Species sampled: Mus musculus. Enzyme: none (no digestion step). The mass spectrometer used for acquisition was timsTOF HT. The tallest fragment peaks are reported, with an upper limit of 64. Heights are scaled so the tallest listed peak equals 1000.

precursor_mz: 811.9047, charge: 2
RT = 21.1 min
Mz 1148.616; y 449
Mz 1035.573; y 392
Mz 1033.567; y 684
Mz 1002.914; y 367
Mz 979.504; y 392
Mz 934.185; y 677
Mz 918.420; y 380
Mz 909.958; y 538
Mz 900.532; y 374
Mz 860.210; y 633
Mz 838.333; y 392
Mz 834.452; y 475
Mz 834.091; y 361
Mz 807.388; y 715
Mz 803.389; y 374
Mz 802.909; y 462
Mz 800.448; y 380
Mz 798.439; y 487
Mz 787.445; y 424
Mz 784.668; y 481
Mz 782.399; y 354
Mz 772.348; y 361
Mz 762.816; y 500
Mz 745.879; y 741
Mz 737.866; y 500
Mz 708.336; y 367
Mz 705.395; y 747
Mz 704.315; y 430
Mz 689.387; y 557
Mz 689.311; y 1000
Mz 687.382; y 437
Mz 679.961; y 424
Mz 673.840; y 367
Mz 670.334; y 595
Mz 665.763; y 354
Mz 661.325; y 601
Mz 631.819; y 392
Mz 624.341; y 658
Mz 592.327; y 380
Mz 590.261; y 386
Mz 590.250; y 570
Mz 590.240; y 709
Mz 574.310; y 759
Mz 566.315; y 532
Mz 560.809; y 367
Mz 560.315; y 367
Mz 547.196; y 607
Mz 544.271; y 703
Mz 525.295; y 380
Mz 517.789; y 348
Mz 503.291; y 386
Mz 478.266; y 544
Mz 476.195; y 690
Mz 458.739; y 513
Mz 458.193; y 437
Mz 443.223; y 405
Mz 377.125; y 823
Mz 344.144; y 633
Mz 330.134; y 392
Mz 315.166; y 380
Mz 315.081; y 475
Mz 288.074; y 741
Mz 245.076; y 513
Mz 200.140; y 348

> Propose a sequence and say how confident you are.
TTFKNLQTVNVDEN (99%)

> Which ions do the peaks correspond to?
245.076 → y2-NH3
315.166 → int TVN
344.144 → int VDE
377.125 → y3
443.223 → int QTVN
458.193 → y4-H2O
476.195 → y4
478.266 → b4
574.310 → b10^2+
590.240 → y5
687.382 → b6-H2O
689.311 → y6
705.395 → b6
745.879 → b13^2+
772.348 → y7-H2O
802.909 → p-H2O^2+
803.389 → p-NH3^2+
918.420 → y8
1033.567 → b9